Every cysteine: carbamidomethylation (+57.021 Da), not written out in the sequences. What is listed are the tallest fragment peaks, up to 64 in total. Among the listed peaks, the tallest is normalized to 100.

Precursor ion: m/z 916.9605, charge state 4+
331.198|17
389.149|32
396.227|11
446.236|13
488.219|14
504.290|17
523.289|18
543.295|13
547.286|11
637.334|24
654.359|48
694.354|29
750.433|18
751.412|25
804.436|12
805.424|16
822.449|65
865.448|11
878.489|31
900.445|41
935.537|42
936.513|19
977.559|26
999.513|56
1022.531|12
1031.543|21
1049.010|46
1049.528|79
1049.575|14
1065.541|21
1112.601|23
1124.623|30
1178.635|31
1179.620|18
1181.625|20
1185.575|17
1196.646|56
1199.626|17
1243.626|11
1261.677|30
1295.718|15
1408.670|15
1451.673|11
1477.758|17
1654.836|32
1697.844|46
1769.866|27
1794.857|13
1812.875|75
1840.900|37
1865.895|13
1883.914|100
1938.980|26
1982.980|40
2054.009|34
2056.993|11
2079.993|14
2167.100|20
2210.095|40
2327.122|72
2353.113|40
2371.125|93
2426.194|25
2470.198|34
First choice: QILNANPALNFVCIDVANGYSEHFVQFVSK[Carbamyl]AR [fairly high]
PTMs: carbamylation on K30; Chemical formula: C164H250N46O48S; Intensity explained: 50%; Protein match: GMP reductase (guaC, A0A4Q2EAG0); Organism: Enterobacter cloacae; Observed mass: 3663.813 Da; Residues whose order the peaks leave open: Q1-N6, D15-N18, G19-Y20, S21-E22, F27-V28, S29-R32
Ion assignments: int. CID 389.149; int. NPAL 396.227; int. ALNF 446.236; int. VCID 488.219; y4 504.290; b5-NH3 523.289; int. PALNF 543.295; b6-NH3 637.334; b6 654.359; y6 750.433; b7 751.412; b8-H2O 804.436; b8-NH3 805.424; b8 822.449; y7 878.489; b9 935.537; y8 977.559; y18++ 1049.010; y18++ isotope 1049.528; b10 1049.575; y9 1124.623; b11-H2O 1178.635; b11-H2O isotope 1179.620; y20++ 1185.575; b11 1196.646; y10 1261.677; b12 1295.718; y12 1477.758; y14 1697.844; y15-NH3 1794.857; y16-NH3 1865.895; y18-NH3 2079.993; y19 2210.095; y20-NH3 2353.113

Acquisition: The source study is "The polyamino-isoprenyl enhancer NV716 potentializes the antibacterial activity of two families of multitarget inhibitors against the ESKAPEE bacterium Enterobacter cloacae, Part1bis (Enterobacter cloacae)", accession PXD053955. Source organism: Enterobacter cloacae. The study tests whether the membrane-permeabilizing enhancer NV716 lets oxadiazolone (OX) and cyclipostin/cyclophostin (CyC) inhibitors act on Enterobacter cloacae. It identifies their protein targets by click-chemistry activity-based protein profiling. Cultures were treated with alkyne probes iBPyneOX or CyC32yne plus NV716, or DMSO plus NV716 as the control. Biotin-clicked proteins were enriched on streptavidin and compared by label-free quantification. The peptides come from proteins digested with trypsin. Analysis was carried out on Q Exactive Plus. Processing: isotope clusters collapsed and converted to charge 1; other peaks left as measured.